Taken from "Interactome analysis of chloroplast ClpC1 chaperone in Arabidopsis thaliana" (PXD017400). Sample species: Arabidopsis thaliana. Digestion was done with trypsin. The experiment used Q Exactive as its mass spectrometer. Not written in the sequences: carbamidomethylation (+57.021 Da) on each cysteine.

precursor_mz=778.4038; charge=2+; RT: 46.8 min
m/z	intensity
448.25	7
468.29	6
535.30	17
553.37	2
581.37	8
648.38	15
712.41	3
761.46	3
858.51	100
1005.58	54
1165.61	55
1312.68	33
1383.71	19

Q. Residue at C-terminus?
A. Lysine, i.e. K.

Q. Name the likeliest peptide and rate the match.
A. TAAFCFPIISGIMK
ID confidence: firm, 99%

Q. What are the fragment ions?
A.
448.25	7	y4
468.29	6	none
535.30	17	none
553.37	2	none
581.37	8	int. PIISGI
648.38	15	none
712.41	3	none
761.46	3	y7
858.51	100	y8
1005.58	54	y9
1165.61	55	y10
1312.68	33	y11
1383.71	19	y12

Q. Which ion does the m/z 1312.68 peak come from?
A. Identity of m/z 1312.68: y11 - the last 11 residues (FCFPIISGIMK), charge 1+.

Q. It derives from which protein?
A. DEAD-box ATP-dependent RNA helicase 37 (RH37, Q84W89), residues 210 to 223; number of other genes with the same peptide: 5.

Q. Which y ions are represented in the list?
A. y4, y7, y8, y9, y10, y11 and y12.